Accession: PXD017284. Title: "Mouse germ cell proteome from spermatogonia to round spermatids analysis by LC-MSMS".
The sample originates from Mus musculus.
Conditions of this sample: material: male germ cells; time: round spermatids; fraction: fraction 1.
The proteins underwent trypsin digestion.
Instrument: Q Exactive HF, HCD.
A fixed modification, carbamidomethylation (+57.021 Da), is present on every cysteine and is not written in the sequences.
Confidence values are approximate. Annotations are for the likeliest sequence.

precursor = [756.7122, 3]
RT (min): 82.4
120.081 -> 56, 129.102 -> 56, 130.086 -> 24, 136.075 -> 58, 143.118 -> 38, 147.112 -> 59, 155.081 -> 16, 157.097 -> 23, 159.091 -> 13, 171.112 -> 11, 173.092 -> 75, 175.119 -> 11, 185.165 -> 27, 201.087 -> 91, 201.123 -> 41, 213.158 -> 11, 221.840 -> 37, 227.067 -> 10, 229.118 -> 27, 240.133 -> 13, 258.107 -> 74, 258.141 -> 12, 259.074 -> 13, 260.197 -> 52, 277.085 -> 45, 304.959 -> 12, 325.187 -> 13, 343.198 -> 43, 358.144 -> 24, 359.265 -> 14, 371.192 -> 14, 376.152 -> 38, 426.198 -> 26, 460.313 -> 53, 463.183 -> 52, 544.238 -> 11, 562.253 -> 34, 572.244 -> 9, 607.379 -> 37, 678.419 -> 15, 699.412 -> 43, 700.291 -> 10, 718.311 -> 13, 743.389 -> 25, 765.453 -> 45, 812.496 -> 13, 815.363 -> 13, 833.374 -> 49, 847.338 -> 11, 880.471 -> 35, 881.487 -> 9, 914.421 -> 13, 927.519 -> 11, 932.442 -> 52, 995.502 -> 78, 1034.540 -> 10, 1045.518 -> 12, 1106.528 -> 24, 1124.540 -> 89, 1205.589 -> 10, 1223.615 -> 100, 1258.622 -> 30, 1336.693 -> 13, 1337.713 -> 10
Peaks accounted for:
mz,ion
147.112,y1 +K
260.197,y2 +L
359.265,y3 +V
460.313,y4 +T
607.379,y5 +F
678.419,y6 +A
765.453,y7 +S
880.471,y8 +D
995.502,y9 +D
1124.540,y10 +E
1223.615,y11 +V
1336.693,y12 +I
1034.540,y19^2
201.087,b2 +AE
258.107,b3 +G
371.192,b4 +I
833.374,b8
932.442,b9 +V
1045.518,b10 +I
129.102,y1-H2O
130.086,y1-NH3
1106.528,y10-H2O
1205.589,y11-H2O
815.363,b8-H2O
914.421,b9-H2O
173.092,a2
343.198,a4
143.118,internal GI-CO
171.112,internal GI
185.165,internal VI-CO
201.123,internal IS
213.158,internal VI
229.118,internal VE
259.074,internal EM(+15.99)-H2O
277.085,internal EM(+15.99)
358.144,internal VEM(+15.99)-H2O
376.152,internal VEM(+15.99)
463.183,internal SVEM(+15.99)
120.081,imm. F
Rank 1: AEGISVEM(+15.99)VIVEDDSAFTVLK [firm, 99%]
Modified residues: oxidation on M8 | Molecular formula: C99H162N22O36S | Theoretical neutral mass: 2267.1243 Da | Protein match: Triokinase/FMN cyclase (Tkfc, Q8VC30) | Organism: Mus musculus | Observed mass: 2267.115 Da | Order taken from the database: A1-E2, S5-M8